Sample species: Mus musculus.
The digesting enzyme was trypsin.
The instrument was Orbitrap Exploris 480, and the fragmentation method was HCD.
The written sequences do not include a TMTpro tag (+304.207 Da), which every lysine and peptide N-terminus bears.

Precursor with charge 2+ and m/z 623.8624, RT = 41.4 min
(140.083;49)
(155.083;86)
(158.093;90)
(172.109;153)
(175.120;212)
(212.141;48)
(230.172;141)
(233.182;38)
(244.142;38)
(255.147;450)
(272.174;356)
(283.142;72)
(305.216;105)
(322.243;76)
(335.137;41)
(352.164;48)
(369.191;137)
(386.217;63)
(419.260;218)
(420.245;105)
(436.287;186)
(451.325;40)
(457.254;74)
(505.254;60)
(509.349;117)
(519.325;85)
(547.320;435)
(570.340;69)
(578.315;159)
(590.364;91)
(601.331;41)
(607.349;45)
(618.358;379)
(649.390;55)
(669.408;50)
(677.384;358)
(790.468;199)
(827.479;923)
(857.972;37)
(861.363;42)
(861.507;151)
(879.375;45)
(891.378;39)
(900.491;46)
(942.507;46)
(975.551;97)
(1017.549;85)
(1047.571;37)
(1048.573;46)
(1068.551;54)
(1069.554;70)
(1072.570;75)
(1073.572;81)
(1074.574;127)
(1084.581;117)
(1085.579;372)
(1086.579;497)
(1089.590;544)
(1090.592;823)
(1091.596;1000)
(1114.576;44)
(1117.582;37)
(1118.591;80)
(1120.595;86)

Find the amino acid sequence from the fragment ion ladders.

The precursor m/z of 623.8624 at charge 2+ translates to a neutral mass of 1245.710 Da.

y ions read from the C-terminal end; the starting point is water plus a proton (19.018):
y1 175.120: +156.102 = R
y2 272.174: +97.054 = P
y3 386.217: +114.043 = N
y4 457.254: +71.037 = A
y5 570.340: +113.086 = L/I
y6 669.408: +99.068 = V
y8 827.479: +158.071 = perhaps A + S, or G + T (order unknown)
Difference between MH+ and the last y ion: 419.24 = D with the terminal +304.21

Start at 1.007 (a proton) and follow the b series from the N-terminus:
b1 420.245: +419.238 = D with the terminal +304.21
b3 578.315: +158.070 = perhaps A + S, or G + T (order unknown)
b4 677.384: +99.069 = V
b5 790.468: +113.084 = L/I
b6 861.507: +71.039 = A
b7 975.551: +114.044 = N
From the final b ion to the whole peptide (MH+ minus water): 253.16 = perhaps P + R (order unknown)

These steps get as far as D[gap 158.070]VLANPR, leaving the gaps open. I and L are not distinguished.

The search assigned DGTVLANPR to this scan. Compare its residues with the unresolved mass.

158.070: GT, 158.069 by calculation
The peptide's calculated mass is 1245.700 Da.

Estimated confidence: high
Identified fragments: [(158.093, "y1-NH3"), (175.120, "y1"), (255.147, "y2-NH3"), (272.174, "y2"), (283.142, "ANP internal"), (305.216, "intact tag"), (369.191, "y3-NH3"), (386.217, "y3"), (420.245, "b1"), (457.254, "y4"), (570.340, "y5"), (578.315, "b3"), (649.390, "a4"), (669.408, "y6"), (677.384, "b4"), (790.468, "b5"), (827.479, "y8"), (861.507, "b6"), (975.551, "b7")]